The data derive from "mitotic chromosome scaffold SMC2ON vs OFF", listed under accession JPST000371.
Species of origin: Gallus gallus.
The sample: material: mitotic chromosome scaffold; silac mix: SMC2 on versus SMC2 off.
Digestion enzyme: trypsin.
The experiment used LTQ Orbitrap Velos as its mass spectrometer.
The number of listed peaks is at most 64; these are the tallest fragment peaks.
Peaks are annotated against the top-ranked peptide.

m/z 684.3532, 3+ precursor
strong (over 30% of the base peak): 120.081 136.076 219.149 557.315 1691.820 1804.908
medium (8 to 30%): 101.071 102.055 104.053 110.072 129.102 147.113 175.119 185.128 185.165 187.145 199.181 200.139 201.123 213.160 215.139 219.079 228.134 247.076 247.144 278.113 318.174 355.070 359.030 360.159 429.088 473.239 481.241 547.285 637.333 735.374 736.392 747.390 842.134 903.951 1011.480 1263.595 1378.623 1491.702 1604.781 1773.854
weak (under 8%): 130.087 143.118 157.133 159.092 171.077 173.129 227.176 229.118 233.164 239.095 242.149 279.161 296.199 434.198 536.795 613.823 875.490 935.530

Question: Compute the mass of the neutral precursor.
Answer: Applying (m/z − 1.00728) × 3 yields 2050.038 Da.

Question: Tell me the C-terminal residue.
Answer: Residue: arginine (R).

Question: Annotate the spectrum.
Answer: {"175.12": "y1+", "557.32": "y4+", "279.16": "y4++", "1263.60": "y10+", "1378.62": "y11+", "1491.70": "y12+", "1604.78": "y13+", "1691.82": "y14+", "1804.91": "y15+", "247.14": "b2+", "219.15": "a2+", "173.13": "int(LS-CO)", "185.17": "int(VL-CO)", "199.18": "int(LL-CO)", "201.12": "int(LS)", "213.16": "int(VL)", "227.18": "int(LL)", "229.12": "int(LD)", "102.06": "immonium E", "120.08": "immonium F"}

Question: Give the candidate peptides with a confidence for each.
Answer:
- FVLSLLDLFDSEDPRER (99%)

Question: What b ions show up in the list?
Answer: b2.

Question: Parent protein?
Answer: Serine/threonine protein phosphatase 2A regulatory subunit (PPP2R5D, A0A8V0Z7F0), residues 237 to 253.

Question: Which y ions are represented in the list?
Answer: y1, y4, y10, y11, y12, y13, y14 and y15.

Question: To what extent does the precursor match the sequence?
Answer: Expected m/z 684.3530; deviation +0.3 ppm.